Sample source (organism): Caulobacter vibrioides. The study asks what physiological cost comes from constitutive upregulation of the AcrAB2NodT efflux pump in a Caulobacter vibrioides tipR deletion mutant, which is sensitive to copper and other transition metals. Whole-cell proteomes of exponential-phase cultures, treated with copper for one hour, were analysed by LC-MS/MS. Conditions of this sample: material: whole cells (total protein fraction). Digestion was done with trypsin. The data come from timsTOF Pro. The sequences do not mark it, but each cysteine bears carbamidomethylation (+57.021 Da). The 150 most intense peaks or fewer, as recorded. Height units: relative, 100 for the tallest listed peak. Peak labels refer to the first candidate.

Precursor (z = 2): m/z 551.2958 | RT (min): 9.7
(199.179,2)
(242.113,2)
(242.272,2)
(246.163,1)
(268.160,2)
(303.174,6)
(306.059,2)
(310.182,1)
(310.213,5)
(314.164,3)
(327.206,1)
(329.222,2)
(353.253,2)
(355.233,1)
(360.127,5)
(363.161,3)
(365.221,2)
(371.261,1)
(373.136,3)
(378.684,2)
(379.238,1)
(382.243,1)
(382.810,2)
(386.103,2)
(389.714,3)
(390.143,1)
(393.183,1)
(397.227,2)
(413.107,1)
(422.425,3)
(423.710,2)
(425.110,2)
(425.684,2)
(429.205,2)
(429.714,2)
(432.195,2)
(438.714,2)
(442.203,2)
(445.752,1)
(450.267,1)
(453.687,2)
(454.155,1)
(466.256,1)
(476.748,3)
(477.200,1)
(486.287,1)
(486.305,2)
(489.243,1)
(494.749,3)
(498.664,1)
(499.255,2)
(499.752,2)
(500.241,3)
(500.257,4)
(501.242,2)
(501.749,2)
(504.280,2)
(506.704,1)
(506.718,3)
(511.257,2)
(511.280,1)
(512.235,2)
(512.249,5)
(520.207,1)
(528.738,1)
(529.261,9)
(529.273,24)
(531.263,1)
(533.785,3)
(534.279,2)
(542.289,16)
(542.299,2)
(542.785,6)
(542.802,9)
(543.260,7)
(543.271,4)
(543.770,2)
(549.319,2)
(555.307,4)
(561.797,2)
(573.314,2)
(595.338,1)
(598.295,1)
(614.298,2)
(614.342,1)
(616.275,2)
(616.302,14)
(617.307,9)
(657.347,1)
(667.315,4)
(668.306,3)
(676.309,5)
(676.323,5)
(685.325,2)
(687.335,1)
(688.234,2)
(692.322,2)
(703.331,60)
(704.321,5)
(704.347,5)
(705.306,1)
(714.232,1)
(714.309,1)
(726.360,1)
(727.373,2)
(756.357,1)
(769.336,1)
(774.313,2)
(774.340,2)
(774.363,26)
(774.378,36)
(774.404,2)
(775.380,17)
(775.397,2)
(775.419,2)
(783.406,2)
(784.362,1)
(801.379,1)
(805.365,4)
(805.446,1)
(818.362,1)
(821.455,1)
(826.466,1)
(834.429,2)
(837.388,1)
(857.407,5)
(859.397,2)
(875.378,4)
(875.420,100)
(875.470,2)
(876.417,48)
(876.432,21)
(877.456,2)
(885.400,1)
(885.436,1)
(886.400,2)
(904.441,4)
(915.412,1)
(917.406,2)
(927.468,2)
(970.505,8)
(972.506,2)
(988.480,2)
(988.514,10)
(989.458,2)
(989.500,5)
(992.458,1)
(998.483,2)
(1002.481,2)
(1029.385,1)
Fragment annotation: {"199.18": "a(2)", "303.17": "y(3)", "310.21": "b(3)-H2O", "378.68": "y(8)-H2O²⁺", "429.21": "y(9)-H2O²⁺", "486.29": "b(5)", "494.75": "y(10)²⁺", "511.26": "y(5)-H2O", "512.25": "y(5)-NH3", "529.27": "y(5)", "542.29": "precursor-H2O²⁺", "555.31": "b(6)-H2O", "573.31": "b(6)", "598.30": "y(6)-H2O", "616.30": "y(6)", "617.31": "y(6) iso1", "685.33": "y(7)-H2O", "703.33": "y(7)", "756.36": "y(8)-H2O", "774.38": "y(8)", "775.38": "y(8) iso1", "857.41": "y(9)-H2O", "875.42": "y(9)", "876.42": "y(9) iso1", "927.47": "b(10)", "970.51": "y(10)-H2O", "988.51": "y(10)"}
Proposed sequence: ILTASSPEGAR (confidence 0.99)
PTMs: none
Molecular formula: C46H80N14O17
Theoretical neutral mass: 1100.5826 Da
Mass error: -5.0 ppm
Cleavages seen: 8 of 10
Source protein: Aspartate--tRNA(Asp/Asn) ligase (aspS, Q9A734)
Species: Caulobacter vibrioides
Order not shown by the fragments: P7-E8, G9-A10